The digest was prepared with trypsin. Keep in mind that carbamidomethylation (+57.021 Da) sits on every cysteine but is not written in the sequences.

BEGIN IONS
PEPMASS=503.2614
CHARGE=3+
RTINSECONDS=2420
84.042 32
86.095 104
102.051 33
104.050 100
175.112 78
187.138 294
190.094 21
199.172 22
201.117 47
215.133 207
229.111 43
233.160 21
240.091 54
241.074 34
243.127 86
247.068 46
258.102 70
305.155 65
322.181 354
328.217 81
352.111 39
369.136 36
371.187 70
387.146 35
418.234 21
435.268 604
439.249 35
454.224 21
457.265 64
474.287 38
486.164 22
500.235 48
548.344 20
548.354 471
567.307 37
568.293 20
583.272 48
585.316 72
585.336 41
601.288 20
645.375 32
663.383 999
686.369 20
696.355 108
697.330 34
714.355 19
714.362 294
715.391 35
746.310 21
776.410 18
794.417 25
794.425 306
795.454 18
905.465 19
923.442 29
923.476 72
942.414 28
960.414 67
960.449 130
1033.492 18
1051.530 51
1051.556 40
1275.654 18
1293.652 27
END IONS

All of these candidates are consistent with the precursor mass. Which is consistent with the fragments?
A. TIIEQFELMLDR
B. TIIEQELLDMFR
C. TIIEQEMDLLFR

Selected: C, TIIEQEMDLLFR. Matching b and y ions: 7 for A, 8 for B and 12 for C.

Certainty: 0.99
Ion assignments: y(3) at 435.268, y(4) at 548.354, y(5) at 663.383, y(6) at 794.425, y(7) at 923.476, y(8) at 1051.530, y(10) at 1293.652, b(3) at 328.217, b(4) at 457.265, b(5) at 585.316, b(6) at 714.362, b(8) at 960.449, y(2)-NH3 at 305.155, y(5)-H2O at 645.375, y(6)-H2O at 776.410, y(7)-H2O at 905.465, y(10)-H2O at 1275.654, b(4)-H2O at 439.249, b(5)-H2O at 567.307, b(5)-NH3 at 568.293, b(6)-H2O at 696.355, b(6)-NH3 at 697.330, b(8)-H2O at 942.414, a(6) at 686.369, int(IEQE) at 500.235, imm. L/I at 86.095